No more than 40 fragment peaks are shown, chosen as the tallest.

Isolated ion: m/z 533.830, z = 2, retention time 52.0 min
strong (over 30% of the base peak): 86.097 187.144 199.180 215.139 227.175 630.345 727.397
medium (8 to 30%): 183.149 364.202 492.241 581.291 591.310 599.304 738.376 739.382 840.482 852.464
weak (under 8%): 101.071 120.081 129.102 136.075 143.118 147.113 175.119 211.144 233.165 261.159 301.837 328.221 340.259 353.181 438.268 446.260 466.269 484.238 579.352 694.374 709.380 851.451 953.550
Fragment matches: immonium L/I = 86.097 | y(1)-H2O = 129.102 | y(1) = 147.113 | internal LP-CO = 183.149 | a(2) = 199.180 | internal LP = 211.144 | b(2) = 227.175 | b(3) = 340.259 | internal PPSA = 353.181 | y(7) 2+ = 364.202 | y(4) = 446.260 | internal PSALD = 484.238 | internal PPSALD = 581.291 | y(6) = 630.345 | y(7)-H2O = 709.380 | y(7) = 727.397 | y(8) = 840.482
Putative peptide: ILLPPSALDK 0.99
Elemental formula: C50H87N11O14
Calculated monoisotopic mass: 1065.6434 Da
Explained intensity: 66%
Bonds covered: 5 of 9
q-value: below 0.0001
Organism: Sordaria macrospora
Precursor neutral mass: 1065.645 Da
Order taken from the database: P5-S6, A7-D9
Probable co-eluting peptide: TLLFVTTDR, 2+, precursor 533.30. Ions: y(1) = 175.119 | b(2) = 215.139 | b(3) = 328.221 | y(4) = 492.241 | y(5) = 591.310 | y(6) = 738.376

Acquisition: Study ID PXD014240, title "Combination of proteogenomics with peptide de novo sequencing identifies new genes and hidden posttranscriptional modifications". The sample material stems from Sordaria macrospora. The sample: strain: R19027 (wild type); genotype: wild type; genome: PRJNA391581; material: mycelium; time: 7 days; medium: BMM liquid medium; method: trypsin digestion, pH 8. Protein digestion was performed with trypsin.